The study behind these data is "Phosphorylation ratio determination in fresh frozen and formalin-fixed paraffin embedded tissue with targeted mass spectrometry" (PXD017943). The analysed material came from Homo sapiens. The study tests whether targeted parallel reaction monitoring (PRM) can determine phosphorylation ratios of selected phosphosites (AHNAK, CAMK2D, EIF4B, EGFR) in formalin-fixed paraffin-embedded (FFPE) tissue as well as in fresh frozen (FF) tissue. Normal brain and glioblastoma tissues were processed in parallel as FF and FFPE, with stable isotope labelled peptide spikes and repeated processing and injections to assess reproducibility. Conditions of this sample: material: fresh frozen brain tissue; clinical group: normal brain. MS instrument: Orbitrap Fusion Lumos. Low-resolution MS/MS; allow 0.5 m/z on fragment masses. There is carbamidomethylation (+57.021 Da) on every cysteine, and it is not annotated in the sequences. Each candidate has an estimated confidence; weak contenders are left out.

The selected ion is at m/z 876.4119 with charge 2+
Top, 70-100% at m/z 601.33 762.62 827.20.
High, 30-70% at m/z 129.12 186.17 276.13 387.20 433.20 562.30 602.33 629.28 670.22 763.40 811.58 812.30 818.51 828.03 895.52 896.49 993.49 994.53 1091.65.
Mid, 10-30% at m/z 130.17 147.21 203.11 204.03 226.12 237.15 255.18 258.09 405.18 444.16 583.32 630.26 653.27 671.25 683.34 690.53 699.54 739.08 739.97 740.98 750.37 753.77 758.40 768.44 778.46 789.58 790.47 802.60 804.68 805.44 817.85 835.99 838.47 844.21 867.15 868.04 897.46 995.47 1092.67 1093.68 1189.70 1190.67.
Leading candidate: LSGEGGKPT[+79.9663]SVNTAPEK - 40% / LSGEGGKPTSVNT[+79.9663]APEK - 30% / LSGEGGKPTS[+79.9663]VNTAPEK - 25%
Same sequence; the site is what is uncertain.
Fragment ions, assuming the first: 129.12 y1-H2O, 147.21 y1, 258.09 b3, 276.13 y2, 387.20 b4, 405.18 b9-H3PO4^2+, 444.16 b5 or y4, 562.30 y10^2+, 601.33 a7, 629.28 b7, 630.26 b7 iso1, 683.34 y13^2+, 739.08 b15^2+ or y14-H2O^2+, 758.40 y7, 827.20 precursor-H3PO4^2+